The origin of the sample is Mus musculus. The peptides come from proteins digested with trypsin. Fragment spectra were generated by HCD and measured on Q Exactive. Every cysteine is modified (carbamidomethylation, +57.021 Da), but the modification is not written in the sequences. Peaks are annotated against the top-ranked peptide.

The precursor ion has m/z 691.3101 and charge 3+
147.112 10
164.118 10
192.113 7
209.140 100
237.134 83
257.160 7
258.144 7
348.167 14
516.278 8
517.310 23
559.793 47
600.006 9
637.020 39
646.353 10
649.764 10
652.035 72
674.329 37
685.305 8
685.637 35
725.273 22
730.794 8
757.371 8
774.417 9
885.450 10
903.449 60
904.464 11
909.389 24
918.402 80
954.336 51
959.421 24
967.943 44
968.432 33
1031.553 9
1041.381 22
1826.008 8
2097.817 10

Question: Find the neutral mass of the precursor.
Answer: Multiplying (m/z − 1.00728) by 3 gives a neutral mass of 2070.908 Da.

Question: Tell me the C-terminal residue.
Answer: Lysine [K].

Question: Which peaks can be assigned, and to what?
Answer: 147.112 y1 | 209.140 a2 | 237.134 b2 | 257.160 y2-H2O | 258.144 y2-NH3 | 348.167 b3-H2O | 516.278 y7++ | 517.310 y3 | 559.793 y8++ | 646.353 y4 | 649.764 b11++ | 674.329 y10++ | 685.305 precursor-H2O+++ | 685.637 precursor-NH3+++ | 725.273 b6 | 757.371 y5-NH3 | 774.417 y5 | 885.450 y6-H2O | 903.449 y6 | 909.389 y14-H2O++ | 918.402 y14++ | 954.336 b8 | 959.421 y15-NH3++ | 967.943 y15++ | 1031.553 y7 | 1041.381 b9

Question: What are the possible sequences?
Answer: HVEDEDNDSKEQEK[GG]QK, probability 99%